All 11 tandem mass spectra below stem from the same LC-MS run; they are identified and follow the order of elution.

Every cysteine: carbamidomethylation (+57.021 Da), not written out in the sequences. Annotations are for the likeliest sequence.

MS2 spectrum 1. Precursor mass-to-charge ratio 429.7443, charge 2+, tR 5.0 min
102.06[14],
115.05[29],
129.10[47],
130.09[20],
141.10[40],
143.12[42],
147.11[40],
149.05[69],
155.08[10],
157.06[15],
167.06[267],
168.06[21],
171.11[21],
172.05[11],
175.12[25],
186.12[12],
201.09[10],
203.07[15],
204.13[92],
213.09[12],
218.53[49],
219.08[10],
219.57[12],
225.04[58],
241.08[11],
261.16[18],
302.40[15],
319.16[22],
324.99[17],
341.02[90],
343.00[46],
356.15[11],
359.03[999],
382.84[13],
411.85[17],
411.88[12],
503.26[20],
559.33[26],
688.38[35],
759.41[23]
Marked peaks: 175.12 (y1), 559.33 (y4), 688.38 (y5), 759.41 (y6), 171.11 (b2), 143.12 (a2), 102.06 (imm E)
Candidate sequences: {"VAEAK[+114.0429]AR": 0.90}
Error: +2.5 ppm
Matched intensity: 8%
Source protein: pre-rRNA 2'-O-ribose RNA methyltransferase FTSJ3 (FTSJ3, Q8IY81)

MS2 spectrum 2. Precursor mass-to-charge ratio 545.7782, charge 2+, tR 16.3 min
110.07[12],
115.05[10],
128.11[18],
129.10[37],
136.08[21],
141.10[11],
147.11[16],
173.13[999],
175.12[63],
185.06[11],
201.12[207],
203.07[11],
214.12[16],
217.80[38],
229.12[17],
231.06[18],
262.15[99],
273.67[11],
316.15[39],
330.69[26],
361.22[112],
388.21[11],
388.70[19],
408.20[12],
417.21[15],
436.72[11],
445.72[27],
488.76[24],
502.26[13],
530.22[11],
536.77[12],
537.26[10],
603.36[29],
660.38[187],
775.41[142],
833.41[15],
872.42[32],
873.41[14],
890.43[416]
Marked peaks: 175.12 (y1), 262.15 (y2), 361.22 (y3), 603.36 (y4), 660.38 (y5), 330.69 (y5^2), 775.41 (y6), 388.21 (y6^2), 890.43 (y7), 445.72 (y7^2), 502.26 (y8^2), 201.12 (b2), 316.15 (b3), 872.42 (y7-18), 873.41 (y7-17), 436.72 (y7-18^2), 173.13 (a2), 203.07 (int. DD-28), 229.12 (int. LD), 231.06 (int. DD), 530.22 (int. DDGK[+114.0429])
Candidate sequences: {"SLDDGK[+114.0429]VSR": 0.99}
Error: +0.4 ppm
Matched intensity: 89%
Source protein: SEC23-interacting protein (SEC23IP, Q9Y6Y8)

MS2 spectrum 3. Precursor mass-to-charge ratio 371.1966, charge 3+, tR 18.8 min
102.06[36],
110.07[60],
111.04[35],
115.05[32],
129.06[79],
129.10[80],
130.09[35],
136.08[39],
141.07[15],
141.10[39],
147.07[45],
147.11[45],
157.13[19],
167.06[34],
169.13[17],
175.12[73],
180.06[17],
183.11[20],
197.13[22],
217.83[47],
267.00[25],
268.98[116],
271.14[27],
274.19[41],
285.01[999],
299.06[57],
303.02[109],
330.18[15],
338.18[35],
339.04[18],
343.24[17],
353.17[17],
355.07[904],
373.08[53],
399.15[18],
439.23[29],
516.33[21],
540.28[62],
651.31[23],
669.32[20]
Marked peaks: 175.12 (y1), 338.18 (y2), 439.23 (y3), 540.28 (y4), 669.32 (y5), 330.18 (b2), 651.31 (y5-18), 102.06 (imm E), 136.08 (imm Y)
Candidate sequences: {"SK[+114.0429]LETTYR": 0.90}
Error: +0.9 ppm
Matched intensity: 10%
Source protein: Uncharacterized protein KIAA0232 (KIAA0232, Q92628)

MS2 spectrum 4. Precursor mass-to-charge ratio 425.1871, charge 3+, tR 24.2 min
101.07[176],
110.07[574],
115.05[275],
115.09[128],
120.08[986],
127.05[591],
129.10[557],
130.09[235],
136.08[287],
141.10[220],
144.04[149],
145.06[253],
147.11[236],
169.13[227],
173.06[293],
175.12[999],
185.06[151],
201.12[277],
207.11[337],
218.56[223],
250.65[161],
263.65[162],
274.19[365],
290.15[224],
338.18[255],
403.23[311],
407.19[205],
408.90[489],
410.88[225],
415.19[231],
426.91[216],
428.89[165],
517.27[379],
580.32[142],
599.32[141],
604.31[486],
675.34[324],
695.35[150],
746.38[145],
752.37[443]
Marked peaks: 175.12 (y1), 338.18 (y2), 580.32 (y3), 695.35 (y4), 752.37 (y5), 173.06 (b2), 145.06 (a2), 415.19 (int. GDK[+114.0429]), 120.08 (imm F), 136.08 (imm Y)
Candidate sequences: {"GDDSFGDK[+114.0429]YR": 0.99}
Error: +1.9 ppm
Matched intensity: 33%
Source protein: Eukaryotic translation initiation factor 4B (EIF4B, P23588)

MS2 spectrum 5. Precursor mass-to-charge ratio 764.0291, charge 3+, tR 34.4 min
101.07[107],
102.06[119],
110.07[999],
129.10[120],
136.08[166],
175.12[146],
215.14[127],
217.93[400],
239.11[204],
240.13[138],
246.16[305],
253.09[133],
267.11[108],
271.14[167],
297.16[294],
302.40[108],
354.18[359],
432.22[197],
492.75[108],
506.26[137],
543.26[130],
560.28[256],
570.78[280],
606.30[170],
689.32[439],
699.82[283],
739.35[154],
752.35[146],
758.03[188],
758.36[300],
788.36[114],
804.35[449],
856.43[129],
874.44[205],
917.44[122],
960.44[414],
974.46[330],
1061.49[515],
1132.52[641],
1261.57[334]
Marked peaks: 175.12 (y1), 246.16 (y2), 432.22 (y4), 560.28 (y5), 689.32 (y6), 804.35 (y7), 917.44 (y8), 974.46 (y9), 1061.49 (y10), 1132.52 (y11), 1261.57 (y12), 699.82 (y13^2), 960.44 (y18^2), 543.26 (y5-17), 354.18 (b2-17), 874.44 (b7-18), 506.26 (b8-18^2), 570.78 (b9-18^2), 606.30 (b10-18^2), 101.07 (a1), 758.03 (parent-18^3), 758.36 (parent-17^3), 215.14 (int. LT), 239.11 (int. TH), 267.11 (int. HE), 102.06 (imm E), 110.07 (imm H), 136.08 (imm Y)
Candidate sequences: {"QK[+114.0429]GSYLTHEASGLDEQGEAR": 0.99}
Error: +1.4 ppm
Matched intensity: 80%
Source protein: Cell adhesion molecule 4 (CADM4, Q8NFZ8)

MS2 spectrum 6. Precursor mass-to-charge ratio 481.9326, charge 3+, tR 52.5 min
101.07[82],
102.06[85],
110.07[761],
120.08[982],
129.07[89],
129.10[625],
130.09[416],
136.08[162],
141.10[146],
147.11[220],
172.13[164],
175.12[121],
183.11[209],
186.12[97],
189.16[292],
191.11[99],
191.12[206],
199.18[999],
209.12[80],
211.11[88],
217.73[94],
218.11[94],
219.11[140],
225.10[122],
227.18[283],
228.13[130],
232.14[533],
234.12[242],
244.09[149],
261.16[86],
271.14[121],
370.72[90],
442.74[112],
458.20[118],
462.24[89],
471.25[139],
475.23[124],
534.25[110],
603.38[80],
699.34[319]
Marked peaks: 147.11 (y1), 261.16 (y2), 534.25 (y5), 129.07 (b2), 244.09 (b3), 129.10 (y1-18), 130.09 (y1-17), 101.07 (a2)
Candidate sequences: {"AGDVIK[+114.0429]VLDASNK": 0.90}
Error: +2.1 ppm
Matched intensity: 20%
Source protein: Rho guanine nucleotide exchange factor 9 (ARHGEF9, O43307)

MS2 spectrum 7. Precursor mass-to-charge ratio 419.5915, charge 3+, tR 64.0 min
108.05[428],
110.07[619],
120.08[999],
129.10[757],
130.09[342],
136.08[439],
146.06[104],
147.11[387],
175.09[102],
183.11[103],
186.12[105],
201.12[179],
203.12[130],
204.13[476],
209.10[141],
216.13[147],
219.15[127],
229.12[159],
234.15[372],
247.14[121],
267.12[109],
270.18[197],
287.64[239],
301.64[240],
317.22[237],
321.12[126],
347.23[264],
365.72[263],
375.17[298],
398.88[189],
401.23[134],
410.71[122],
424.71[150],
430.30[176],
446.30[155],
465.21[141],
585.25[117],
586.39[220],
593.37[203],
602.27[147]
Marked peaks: 147.11 (y1), 204.13 (y2), 317.22 (y3), 430.30 (y4), 586.39 (y6), 229.12 (b2), 129.10 (y1-18), 130.09 (y1-17), 186.12 (y2-18), 201.12 (a2), 270.18 (int. IGV)
Candidate sequences: {"LDSK[+114.0429]IGVLIGK": 0.99}
Error: +2.1 ppm
Matched intensity: 32%
Source protein: Phosphatidylinositol 4,5-bisphosphate 3-kinase catalytic subunit beta isoform (PIK3CB, P42338)

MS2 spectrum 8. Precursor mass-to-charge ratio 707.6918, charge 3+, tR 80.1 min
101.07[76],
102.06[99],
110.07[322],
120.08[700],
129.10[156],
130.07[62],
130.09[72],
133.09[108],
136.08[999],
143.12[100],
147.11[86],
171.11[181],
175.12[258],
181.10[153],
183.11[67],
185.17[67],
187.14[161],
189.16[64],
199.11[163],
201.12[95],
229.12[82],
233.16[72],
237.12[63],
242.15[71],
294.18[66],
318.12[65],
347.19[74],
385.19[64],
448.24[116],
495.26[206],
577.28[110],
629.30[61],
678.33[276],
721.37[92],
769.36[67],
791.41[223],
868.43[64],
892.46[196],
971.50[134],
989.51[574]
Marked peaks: 175.12 (y1), 448.24 (y3), 577.28 (y4), 678.33 (y5), 791.41 (y6), 892.46 (y7), 989.51 (y8), 495.26 (y8^2), 721.37 (b5), 868.43 (b6), 318.12 (y2-17), 971.50 (y8-18), 171.11 (int. PT-28), 181.10 (int. PT-18), 199.11 (int. PT), 102.06 (imm E), 120.08 (imm F), 136.08 (imm Y)
Candidate sequences: {"IK[+114.0429]M[+15.9949]AFFTYPTLTEICR": 0.99}
Error: +4.8 ppm
Matched intensity: 69%
Source protein: Importin-11 (IPO11, Q9UI26)

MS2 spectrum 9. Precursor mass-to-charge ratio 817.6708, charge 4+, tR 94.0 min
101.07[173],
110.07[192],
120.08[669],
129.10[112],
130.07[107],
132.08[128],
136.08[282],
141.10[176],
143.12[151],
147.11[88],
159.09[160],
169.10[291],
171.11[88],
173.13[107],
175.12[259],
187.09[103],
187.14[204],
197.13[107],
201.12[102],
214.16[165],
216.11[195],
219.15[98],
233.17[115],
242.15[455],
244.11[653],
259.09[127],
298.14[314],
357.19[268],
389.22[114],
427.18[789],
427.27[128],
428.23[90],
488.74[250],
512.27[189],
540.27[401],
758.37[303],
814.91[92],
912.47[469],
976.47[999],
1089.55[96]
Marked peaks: 175.12 (y1), 976.47 (y8), 488.74 (y8^2), 1089.55 (y9), 758.37 (y13^2), 814.91 (y14^2), 244.11 (b2), 357.19 (b3), 428.23 (b4), 912.47 (y8-64), 216.11 (a2), 141.10 (int. PA-28), 143.12 (int. LG-28), 169.10 (int. PA), 171.11 (int. LG), 214.16 (int. LQ-28), 242.15 (int. LQ), 259.09 (int. EE), 298.14 (int. PAE), 389.22 (int. FLQ), 427.18 (int. PAEE), 427.27 (int. LAK[+114.0429]), 540.27 (int. PAEEI), 101.07 (imm Q), 110.07 (imm H), 120.08 (imm F), 136.08 (imm Y), 159.09 (imm W)
Candidate sequences: {"GWLAK[+114.0429]LGPDGAAFLQIPAEEIPAYM[+15.9949]SVHR": 0.90}
Error: -0.2 ppm
Matched intensity: 85%
Source protein: TRPM8 channel-associated factor 1 (TCAF1, Q9Y4C2)

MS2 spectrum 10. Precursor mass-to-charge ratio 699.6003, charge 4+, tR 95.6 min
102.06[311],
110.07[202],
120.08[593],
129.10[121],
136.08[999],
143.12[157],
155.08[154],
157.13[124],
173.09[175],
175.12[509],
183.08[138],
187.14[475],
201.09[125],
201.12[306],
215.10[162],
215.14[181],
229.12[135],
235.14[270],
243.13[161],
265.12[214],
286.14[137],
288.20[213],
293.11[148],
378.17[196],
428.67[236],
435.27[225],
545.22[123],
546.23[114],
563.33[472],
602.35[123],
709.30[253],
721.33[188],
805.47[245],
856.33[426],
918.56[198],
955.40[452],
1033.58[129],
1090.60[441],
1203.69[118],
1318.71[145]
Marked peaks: 175.12 (y1), 288.20 (y2), 435.27 (y3), 563.33 (y4), 805.47 (y5), 918.56 (y6), 1033.58 (y7), 1090.60 (y8), 1203.69 (y9), 602.35 (y9^2), 1318.71 (y10), 201.09 (b2), 183.08 (b2-18), 546.23 (b5-18), 709.30 (b6-18), 856.33 (b7-18), 428.67 (b7-18^2), 955.40 (b8-18), 102.06 (a1), 173.09 (a2), 201.12 (int. DL-28), 215.10 (int. VD), 215.14 (int. LE-28), 229.12 (int. DL), 243.13 (int. LE), 265.12 (int. EY-28), 286.14 (int. DLG), 293.11 (int. EY), 378.17 (int. YVD), 545.22 (int. PHYM[+15.9949]), 110.07 (imm H), 120.08 (imm F), 136.08 (imm Y)
Candidate sequences: {"EAEPHYM[+15.9949]VLEYVDLGDLK[+114.0429]QFLR": 0.99}
Error: +3.0 ppm
Matched intensity: 85%
Source protein: Inactive tyrosine-protein kinase 7 (PTK7, Q13308)

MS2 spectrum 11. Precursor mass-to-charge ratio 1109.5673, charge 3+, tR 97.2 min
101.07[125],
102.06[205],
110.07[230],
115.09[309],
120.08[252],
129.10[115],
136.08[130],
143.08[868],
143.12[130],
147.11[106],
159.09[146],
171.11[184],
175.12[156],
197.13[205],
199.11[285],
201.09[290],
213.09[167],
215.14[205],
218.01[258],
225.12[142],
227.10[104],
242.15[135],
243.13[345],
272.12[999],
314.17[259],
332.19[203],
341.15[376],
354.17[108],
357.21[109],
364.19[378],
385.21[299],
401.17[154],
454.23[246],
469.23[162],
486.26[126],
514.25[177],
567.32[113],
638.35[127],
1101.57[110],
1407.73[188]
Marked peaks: 147.11 (y1), 332.19 (y3), 143.08 (b2), 272.12 (b3), 385.21 (b4), 514.25 (b5), 129.10 (y1-18), 115.09 (a2), 357.21 (a4), 486.26 (a5), 242.15 (int. GLA), 314.17 (int. AEL), 341.15 (int. PDQ), 454.23 (int. PDQL), 469.23 (int. ELEP), 567.32 (int. PDQLL), 638.35 (int. PDQLLA), 101.07 (imm Q), 102.06 (imm E), 110.07 (imm H), 136.08 (imm Y), 159.09 (imm W)
Candidate sequences: {"AAELEPDQLLAWQGLANLYEK[+114.0429]YNHINAK": 0.90}
Error: +2.1 ppm
Matched intensity: 60%
Source protein: Superkiller complex protein 3 (SKIC3, Q6PGP7)

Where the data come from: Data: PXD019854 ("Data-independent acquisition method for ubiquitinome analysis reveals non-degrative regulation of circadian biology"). Organism(s): Homo sapiens. Digestion of the proteins employed trypsin. Spectra from Q Exactive, fragmentation method HCD.